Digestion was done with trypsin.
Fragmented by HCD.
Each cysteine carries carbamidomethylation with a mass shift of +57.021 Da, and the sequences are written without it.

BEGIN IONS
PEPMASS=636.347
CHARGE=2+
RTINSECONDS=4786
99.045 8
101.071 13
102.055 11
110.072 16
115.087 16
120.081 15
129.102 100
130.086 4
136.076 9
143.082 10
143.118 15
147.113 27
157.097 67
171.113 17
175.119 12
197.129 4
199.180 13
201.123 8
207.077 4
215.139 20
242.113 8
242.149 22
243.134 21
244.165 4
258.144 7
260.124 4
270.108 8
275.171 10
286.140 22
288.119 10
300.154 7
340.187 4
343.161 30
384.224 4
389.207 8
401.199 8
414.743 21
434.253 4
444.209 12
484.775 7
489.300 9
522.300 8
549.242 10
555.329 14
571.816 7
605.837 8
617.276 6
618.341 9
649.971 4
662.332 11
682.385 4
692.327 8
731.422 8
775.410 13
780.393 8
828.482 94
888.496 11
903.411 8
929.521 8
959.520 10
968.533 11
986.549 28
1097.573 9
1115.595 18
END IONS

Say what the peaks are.
147.11 (y1+ +K), 275.17 (y2+ +Q), 489.30 (y4+ +TI), 618.34 (y5+ +E), 731.42 (y6+ +L), 828.48 (y7+ +P), 414.74 (y7++), 929.52 (y8+ +T), 986.55 (y9+ +G), 1115.60 (y10+ +E), 157.10 (b1+ +[Carbamyl]-I), 286.14 (b2+ +E), 343.16 (b3+ +G), 444.21 (b4+ +T), 130.09 (y1-NH3+), 968.53 (y9-H2O+), 484.78 (y9-H2O++), 1097.57 (y10-H2O+), 129.10 (a1+), 258.14 (a2+), 197.13 (TI-H2O internal), 215.14 (TI internal), 242.15 (IQ internal), 243.13 (LE internal), 270.11 (EGT-H2O internal), 288.12 (EGT internal), 340.19 (PLE internal), 101.07 (imm Q), 102.06 (imm E)

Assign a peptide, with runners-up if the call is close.
[Carbamyl]-IEGTPLETIQK, firm

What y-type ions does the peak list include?
y1, y2, y4, y5, y6, y7, y8, y9 and y10.

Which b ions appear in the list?
b1, b2, b3 and b4.

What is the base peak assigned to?
m/z 129.102 is labelled a1+, which refers to the first residue (I), charge 1+, minus CO.

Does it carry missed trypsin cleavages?
Count: 0.